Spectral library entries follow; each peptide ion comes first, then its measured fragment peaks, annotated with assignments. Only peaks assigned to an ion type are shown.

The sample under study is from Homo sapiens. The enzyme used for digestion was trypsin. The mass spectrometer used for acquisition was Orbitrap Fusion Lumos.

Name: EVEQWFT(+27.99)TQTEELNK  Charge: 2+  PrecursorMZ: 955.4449
1552.7275 : 7 "y12"
1535.7013 : 7 "y12-NH3"
1424.6691 : 52 "y11"
1407.6522 : 6 "y11-NH3"
1238.5892 : 100 "y10"
1221.5724 : 8 "y10-NH3"
1220.5775 : 5 "y10-H2O"
1091.5215 : 30 "y9"
1073.5107 : 49 "y9-H2O"
962.4799 : 26 "y8"
861.4318 : 13 "y7"
844.4064 : 7 "y7-NH3"
819.3638 : 6 "b6"
801.3541 : 5 "b6-H2O"
767.8626 : 11 "y12-H2O++"
733.3731 : 33 "y6"
672.2986 : 18 "b5"
654.2878 : 19 "b5-H2O"
644.3041 : 7 "a5"
632.3250 : 18 "y5"
591.2564 : 5 "internal EQWF"
503.2822 : 24 "y4"
486.2195 : 18 "b4"
485.2716 : 5 "y4-H2O"
468.2088 : 20 "b4-H2O"
444.1867 : 8 "internal EQW"
426.1769 : 13 "internal EQW-H2O"
374.2395 : 21 "y3"
360.1393 : 8 "internal TEE"
358.1597 : 15 "b3"
357.1767 : 21 "internal VEQ"
340.1500 : 33 "b3-H2O"
315.1451 : 7 "internal QW"
287.1500 : 7 "internal QW-CO"
261.1555 : 30 "y2"
258.1083 : 50 "internal EQ"
244.1291 : 5 "y2-NH3"
240.0978 : 41 "internal EQ-H2O"
229.1182 : 33 "b2"
211.1077 : 32 "b2-H2O"
201.1234 : 55 "a2"
159.0917 : 20 "imm(W)"
147.1129 : 10 "y1"
129.1023 : 12 "y1-H2O"
120.0809 : 8 "imm(F)"
Reliability: strong, 90%